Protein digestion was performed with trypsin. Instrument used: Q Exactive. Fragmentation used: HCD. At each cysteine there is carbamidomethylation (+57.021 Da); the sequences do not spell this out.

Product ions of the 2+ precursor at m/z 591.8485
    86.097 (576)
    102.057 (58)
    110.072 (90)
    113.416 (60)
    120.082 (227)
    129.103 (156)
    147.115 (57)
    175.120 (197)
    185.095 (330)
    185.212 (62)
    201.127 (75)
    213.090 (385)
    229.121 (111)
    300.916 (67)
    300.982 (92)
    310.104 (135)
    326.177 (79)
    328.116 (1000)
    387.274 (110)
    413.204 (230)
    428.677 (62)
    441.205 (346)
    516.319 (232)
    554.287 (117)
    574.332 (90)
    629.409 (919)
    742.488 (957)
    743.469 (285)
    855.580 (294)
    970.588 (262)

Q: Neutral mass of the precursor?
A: 1181.682 Da; that is (m/z − 1.00728) times 2.

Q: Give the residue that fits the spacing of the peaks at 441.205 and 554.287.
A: The peaks are 113.082 apart, matching leucine or isoleucine (L/I) with residue mass 113.084.

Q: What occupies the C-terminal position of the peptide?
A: That is arginine (R).

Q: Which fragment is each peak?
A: 175.12 is y1 | 387.27 is y3 | 516.32 is y4 | 629.41 is y5 | 742.49 is y6 | 855.58 is y7 | 970.59 is y8 | 213.09 is b2 | 328.12 is b3 | 441.21 is b4 | 554.29 is b5 | 310.10 is b3-H2O | 185.10 is a2 | 413.20 is a4 | 201.13 is int(DL-CO) | 229.12 is int(DL) | 86.10 is immonium L/I | 102.06 is immonium E

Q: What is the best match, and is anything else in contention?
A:
* DPDLILEVLR - near certain